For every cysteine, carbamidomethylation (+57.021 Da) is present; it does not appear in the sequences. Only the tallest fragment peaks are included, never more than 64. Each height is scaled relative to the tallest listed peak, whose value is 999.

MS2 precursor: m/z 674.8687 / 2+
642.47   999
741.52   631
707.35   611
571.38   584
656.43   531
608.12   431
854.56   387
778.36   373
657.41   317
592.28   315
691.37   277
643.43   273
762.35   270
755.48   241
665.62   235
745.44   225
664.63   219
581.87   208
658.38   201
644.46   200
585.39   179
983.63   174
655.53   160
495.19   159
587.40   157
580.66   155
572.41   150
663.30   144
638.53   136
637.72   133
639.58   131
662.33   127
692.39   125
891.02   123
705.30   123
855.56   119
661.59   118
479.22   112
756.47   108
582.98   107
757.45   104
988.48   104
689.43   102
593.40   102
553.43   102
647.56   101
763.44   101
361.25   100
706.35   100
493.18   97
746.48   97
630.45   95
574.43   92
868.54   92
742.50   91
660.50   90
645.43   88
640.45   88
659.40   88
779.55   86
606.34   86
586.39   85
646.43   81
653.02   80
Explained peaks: no ion series assigned
Call: unidentified
Observed mass: 1347.723 Da

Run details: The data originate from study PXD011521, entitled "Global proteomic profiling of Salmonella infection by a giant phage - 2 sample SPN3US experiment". The peptides come from proteins digested with trypsin. Data acquired on LTQ Orbitrap Velos. Fragment masses are of low resolution, good to about 0.5 m/z.